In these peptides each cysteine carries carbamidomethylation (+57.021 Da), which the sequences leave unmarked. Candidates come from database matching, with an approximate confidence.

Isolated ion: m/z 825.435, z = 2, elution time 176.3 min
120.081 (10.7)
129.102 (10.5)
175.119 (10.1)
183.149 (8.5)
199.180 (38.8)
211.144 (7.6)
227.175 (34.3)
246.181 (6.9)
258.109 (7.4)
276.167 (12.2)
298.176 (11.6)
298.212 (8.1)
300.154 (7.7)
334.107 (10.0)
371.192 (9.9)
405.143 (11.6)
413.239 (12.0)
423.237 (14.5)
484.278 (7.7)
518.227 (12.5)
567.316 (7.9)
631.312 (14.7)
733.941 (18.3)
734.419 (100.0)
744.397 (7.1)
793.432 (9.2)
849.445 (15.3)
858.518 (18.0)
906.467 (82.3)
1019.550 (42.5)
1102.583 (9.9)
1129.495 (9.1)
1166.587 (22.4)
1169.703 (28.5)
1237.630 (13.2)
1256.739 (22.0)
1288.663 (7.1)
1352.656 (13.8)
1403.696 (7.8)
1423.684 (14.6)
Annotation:
175.119: y1 +R
276.167: y2 +T
423.237: y3 +F
734.419: y6 +PTL
849.445: y7 +D
906.467: y8 +G
1019.550: y9 +L
1166.587: y10 +M(+15.99)
1237.630: y11 +A
1352.656: y12 +D
1423.684: y13 +A
227.175: b2 +LL
298.212: b3 +A
413.239: b4 +D
484.278: b5 +A
631.312: b6 +M(+15.99)
744.397: b7 +L
1102.583: y10-64
567.316: b6-64
199.180: a2
793.432: precursor-64(2+)
258.109: internal ADA
300.154: internal LAD
334.107: internal DAM(+15.99)
371.192: internal LADA
405.143: internal ADAM(+15.99)
120.081: Imm-F
Possible peptides:
- LLADAM(+15.99)LGDPTLFTR (prob. 99%)
PTMs: oxidation on M6
Matched intensity: 76%
Bond coverage: 11 of 14
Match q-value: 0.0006
Observed mass: 1648.855 Da
Stretches of unproven order: P10-L12

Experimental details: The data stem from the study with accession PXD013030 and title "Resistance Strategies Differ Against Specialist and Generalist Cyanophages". Sample details: organism: Synechococcus; treatment: cyanophage infection. The peptides result from digestion with trypsin. MS2 spectra: HCD, acquired on Q Exactive.